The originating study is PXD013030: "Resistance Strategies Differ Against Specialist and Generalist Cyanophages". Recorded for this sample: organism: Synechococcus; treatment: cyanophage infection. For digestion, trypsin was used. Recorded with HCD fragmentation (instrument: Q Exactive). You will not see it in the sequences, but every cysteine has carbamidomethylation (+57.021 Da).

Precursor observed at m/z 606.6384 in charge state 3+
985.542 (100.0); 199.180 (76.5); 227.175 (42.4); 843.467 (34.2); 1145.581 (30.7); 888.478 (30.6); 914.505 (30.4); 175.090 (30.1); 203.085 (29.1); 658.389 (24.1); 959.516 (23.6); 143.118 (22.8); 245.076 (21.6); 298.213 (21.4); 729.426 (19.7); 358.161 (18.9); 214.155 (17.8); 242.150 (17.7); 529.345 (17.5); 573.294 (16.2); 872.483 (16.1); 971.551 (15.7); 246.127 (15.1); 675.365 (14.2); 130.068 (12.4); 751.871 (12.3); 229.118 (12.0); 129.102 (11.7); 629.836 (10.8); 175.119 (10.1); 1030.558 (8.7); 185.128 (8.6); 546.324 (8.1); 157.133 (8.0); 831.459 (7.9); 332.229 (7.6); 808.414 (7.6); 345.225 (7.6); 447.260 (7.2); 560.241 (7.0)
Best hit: MAIDEIN[Deamidated]AAGGVEVDGKK - 0.99
PTMs: deamidation on N7; Formula: C76H128N20O29S; Precursor error: +3.1 ppm; Matched intensity: 34%; Cleavages seen: 12 of 17; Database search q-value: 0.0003
Identified fragments: 332.23 (y3+ +GKK), 447.26 (y4+ +D), 546.32 (y5+ +V), 675.37 (y6+ +E), 831.46 (y8+ +GV), 888.48 (y9+ +G), 959.52 (y10+ +A), 1030.56 (y11+ +A), 1145.58 (y12+ +N[Deamidated]), 573.29 (y12++), 629.84 (y13++ +I), 751.87 (y15++ +DE), 808.41 (y16++ +I), 203.09 (b2+ +MA), 560.24 (b5+ +IDE), 129.10 (y1-H2O+), 175.09 (a2+), 358.16 (internal IDE)